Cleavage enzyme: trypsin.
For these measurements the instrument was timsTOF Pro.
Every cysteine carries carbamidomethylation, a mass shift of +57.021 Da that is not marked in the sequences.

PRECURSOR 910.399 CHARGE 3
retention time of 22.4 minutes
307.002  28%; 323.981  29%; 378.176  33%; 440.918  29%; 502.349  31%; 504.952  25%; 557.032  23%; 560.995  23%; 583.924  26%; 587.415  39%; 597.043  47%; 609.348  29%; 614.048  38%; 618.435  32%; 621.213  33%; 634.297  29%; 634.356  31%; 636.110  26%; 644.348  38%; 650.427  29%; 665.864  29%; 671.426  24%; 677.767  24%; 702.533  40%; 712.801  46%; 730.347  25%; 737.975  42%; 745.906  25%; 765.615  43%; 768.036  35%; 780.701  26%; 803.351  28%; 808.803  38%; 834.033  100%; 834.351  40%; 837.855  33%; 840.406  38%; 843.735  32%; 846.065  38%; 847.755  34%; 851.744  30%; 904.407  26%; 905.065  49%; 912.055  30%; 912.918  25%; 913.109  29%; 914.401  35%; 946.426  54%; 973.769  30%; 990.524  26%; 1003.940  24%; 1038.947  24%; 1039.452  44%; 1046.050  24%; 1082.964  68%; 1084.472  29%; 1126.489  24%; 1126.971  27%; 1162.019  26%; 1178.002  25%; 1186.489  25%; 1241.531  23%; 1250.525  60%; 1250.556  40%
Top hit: MVFTSSADGGSYICTGTLLNNGNSPK plus a calcium ion in place of two protons (+37.947 Da), site not determined
Confidence in the match: 40%
Assignments: 1039.452 is y20++ isotope | 904.407 is prec-H2O+++ | 730.347 is y7 | 1038.947 is y20++ | 1241.531 is y24-NH3++